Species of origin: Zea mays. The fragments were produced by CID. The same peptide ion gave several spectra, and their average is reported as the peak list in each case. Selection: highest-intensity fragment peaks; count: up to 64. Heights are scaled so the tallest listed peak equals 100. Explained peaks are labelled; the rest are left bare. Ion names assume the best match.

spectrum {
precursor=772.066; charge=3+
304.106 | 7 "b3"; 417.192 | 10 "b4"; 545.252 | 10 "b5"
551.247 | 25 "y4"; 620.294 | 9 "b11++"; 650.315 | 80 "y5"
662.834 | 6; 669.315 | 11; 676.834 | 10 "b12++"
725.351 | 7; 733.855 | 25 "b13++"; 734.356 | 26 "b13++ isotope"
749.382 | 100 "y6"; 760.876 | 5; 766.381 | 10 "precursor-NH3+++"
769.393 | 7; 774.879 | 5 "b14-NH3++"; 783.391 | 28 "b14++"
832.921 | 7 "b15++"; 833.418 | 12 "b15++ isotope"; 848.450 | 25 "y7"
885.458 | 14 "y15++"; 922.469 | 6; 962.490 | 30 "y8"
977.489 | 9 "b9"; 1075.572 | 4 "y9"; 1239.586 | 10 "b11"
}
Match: SSELQPHVVN[+0.9840]FLNVVVDNFR
Confidence in the match: 0.99
Modifications: deamidation on N10; Formula: C104H160N28O32; Cleavages seen: 10 of 19; Residues the ladder does not order: S1-E3, P6-V9, N10-F11, D17-R20